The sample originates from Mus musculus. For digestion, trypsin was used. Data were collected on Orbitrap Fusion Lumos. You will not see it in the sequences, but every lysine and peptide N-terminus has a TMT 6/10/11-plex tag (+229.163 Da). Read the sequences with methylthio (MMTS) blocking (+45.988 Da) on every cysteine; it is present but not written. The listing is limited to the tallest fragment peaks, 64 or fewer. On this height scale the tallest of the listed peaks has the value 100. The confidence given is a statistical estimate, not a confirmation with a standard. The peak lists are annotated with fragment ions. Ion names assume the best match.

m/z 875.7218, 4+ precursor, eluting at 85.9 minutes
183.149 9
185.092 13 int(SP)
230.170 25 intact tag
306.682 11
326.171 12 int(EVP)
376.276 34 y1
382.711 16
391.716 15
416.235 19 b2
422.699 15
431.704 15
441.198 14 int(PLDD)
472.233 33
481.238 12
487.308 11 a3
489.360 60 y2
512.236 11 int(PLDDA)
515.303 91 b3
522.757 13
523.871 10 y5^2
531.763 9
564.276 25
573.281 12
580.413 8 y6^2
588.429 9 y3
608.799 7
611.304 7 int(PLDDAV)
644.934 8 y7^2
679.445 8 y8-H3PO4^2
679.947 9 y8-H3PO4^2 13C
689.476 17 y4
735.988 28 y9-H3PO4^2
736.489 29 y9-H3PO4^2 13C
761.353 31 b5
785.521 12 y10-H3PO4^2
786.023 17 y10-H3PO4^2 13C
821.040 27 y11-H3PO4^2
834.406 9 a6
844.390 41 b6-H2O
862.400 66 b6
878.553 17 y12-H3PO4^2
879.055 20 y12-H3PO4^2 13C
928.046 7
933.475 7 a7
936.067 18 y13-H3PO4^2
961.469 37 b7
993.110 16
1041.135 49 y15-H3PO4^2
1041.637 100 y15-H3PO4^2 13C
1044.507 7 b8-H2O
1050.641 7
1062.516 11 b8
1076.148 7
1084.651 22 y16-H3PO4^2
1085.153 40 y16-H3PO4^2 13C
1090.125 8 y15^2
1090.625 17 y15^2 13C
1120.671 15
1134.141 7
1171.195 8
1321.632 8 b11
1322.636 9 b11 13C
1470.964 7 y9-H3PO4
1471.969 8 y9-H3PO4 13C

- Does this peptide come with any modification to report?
  Yes, namely phosphorylation on S19.

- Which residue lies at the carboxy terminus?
  Residue: lysine (K).

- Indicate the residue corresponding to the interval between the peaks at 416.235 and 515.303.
  Gap 99.068: valine (V), residue mass 99.068.

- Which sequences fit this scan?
  GEVPCTVTTASPLDDAVLS[+79.9663]ELKTVLK
Probability correct: 99%

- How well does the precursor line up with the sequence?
  Calc. m/z 875.7217, error +0.2 ppm.

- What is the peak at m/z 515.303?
  The ion b3 accounts for m/z 515.303: the first 3 residues (GEV), charge 1+.

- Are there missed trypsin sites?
  1, C-terminal to K22.